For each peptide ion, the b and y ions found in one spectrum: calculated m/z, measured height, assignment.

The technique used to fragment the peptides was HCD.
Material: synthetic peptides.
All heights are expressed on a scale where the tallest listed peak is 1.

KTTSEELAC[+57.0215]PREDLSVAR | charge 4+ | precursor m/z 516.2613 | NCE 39
[
- 860.44 | 0.033 b8;
- 789.40 | 0.152 b7;
- 758.38 | 0.076 y13 2+;
- 693.86 | 0.272 y12 2+;
- 676.31 | 0.304 b6;
- 660.37 | 0.098 y6;
- 637.31 | 1.000 b11 2+;
- 601.80 | 0.511 y10 2+;
- 547.27 | 0.130 b5;
- 545.34 | 0.250 y5;
- 521.79 | 0.772 y9 2+;
- 432.26 | 0.185 y4;
- 418.23 | 0.054 b4;
- 345.22 | 0.087 y3;
- 331.20 | 0.033 b3;
- 274.14 | 0.022 b5 2+;
- 246.16 | 0.141 y2;
- 230.15 | 0.033 b2;
- 175.12 | 0.718 y1
]

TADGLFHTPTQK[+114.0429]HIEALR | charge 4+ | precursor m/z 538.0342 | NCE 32
[
- 1306.72 | 0.100 y10;
- 980.56 | 0.070 y7;
- 846.45 | 0.200 y13 2+;
- 772.92 | 0.270 y12 2+;
- 742.35 | 0.060 b7;
- 738.43 | 0.280 y6;
- 704.39 | 0.440 y11 2+;
- 683.36 | 0.300 y17 3+;
- 659.68 | 1.000 y16 3+;
- 653.86 | 0.550 y10 2+;
- 621.34 | 0.250 y15 3+;
- 605.34 | 0.100 y9 2+;
- 601.37 | 0.300 y5;
- 564.64 | 0.090 y13 3+;
- 515.61 | 0.150 y12 3+;
- 490.79 | 0.100 y7 2+;
- 488.28 | 0.290 y4;
- 370.21 | 0.050 y8 3+;
- 369.72 | 0.130 y6 2+;
- 359.24 | 0.130 y3;
- 288.12 | 0.060 b3;
- 175.12 | 0.170 y1;
- 173.09 | 0.440 b2
]

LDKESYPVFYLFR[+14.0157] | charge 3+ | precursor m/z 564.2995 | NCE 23
[
- 1242.60 | 0.010 b10;
- 1079.54 | 0.070 b9;
- 955.54 | 0.050 y7;
- 932.47 | 0.230 b8;
- 858.49 | 0.100 y6;
- 833.40 | 0.020 b7;
- 789.40 | 0.030 y12 2+;
- 759.42 | 1.000 y5;
- 736.35 | 0.280 b6;
- 731.89 | 0.020 y11 2+;
- 621.81 | 0.020 b10 2+;
- 612.35 | 0.470 y4;
- 573.29 | 0.010 b5;
- 559.81 | 0.010 y8 2+;
- 540.27 | 0.060 b9 2+;
- 486.26 | 0.010 b4;
- 478.27 | 0.200 y7 2+;
- 466.74 | 0.100 b8 2+;
- 449.29 | 0.300 y3;
- 417.21 | 0.480 b7 2+;
- 380.21 | 0.170 y5 2+;
- 368.68 | 0.020 b6 2+;
- 336.20 | 0.140 y2;
- 306.68 | 0.050 y4 2+;
- 229.12 | 0.020 b2;
- 189.13 | 0.020 y1
]

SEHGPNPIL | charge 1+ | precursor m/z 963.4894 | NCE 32
[
- 832.39 | 0.540 b8;
- 747.41 | 0.700 y7;
- 719.31 | 0.220 b7;
- 622.26 | 1.000 b6;
- 610.36 | 0.270 y6;
- 553.33 | 0.210 y5;
- 456.28 | 0.060 y4;
- 411.16 | 0.340 b4;
- 354.14 | 0.350 b3;
- 342.24 | 0.750 y3
]